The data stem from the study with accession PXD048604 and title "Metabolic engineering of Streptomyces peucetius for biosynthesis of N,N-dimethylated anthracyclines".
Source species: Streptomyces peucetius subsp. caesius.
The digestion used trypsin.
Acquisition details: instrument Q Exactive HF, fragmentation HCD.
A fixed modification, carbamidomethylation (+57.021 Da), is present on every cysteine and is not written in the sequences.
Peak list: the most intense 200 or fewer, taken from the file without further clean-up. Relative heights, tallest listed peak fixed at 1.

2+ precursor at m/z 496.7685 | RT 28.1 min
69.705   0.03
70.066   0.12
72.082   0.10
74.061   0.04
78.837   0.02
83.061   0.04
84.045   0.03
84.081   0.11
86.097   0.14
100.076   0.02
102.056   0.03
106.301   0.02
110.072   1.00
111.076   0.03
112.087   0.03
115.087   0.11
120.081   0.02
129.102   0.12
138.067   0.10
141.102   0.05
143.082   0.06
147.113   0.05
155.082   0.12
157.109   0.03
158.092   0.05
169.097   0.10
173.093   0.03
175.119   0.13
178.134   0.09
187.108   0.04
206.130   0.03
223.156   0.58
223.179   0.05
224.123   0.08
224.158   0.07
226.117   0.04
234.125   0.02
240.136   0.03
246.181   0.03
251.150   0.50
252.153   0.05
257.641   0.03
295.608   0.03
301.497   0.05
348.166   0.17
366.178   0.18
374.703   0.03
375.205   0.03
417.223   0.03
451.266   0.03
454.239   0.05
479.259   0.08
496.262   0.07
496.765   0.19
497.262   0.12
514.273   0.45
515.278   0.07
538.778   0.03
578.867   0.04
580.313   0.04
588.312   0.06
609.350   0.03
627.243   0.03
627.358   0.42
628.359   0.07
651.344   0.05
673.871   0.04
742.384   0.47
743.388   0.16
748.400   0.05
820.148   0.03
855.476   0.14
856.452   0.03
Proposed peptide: HLDLPGGAGR - 99%
Molecular formula: C42H69N15O13; Mass error: +2.5 ppm; Intensity explained: 71%; Bonds covered: 6 of 9; Organism: Streptomyces peucetius; Observed mass: 991.522 Da; Order not shown by the fragments: G6-G9
Fragment assignments:
y1+: 175.119
y5+: 417.223
y6+: 514.273
y6++: 257.641
y7+: 627.358
y8+: 742.384
y9+: 855.476
b2+: 251.150
b3+: 366.178
b4+: 479.259
y1-H2O+: 157.109
y1-NH3+: 158.092
b3-H2O+: 348.166
a2+: 223.156
a4+: 451.266
precursor++: 496.765
internal PG: 155.082
Imm-P: 70.066
Imm-L/I: 86.097
Imm-H: 110.072
Imm-R-NH3: 112.087
Imm-H iso1: 111.076
a2+ iso1: 224.158
b2+ iso1: 252.153
precursor++ iso1: 497.262
y6+ iso1: 515.278
y7+ iso1: 628.359
y8+ iso1: 743.388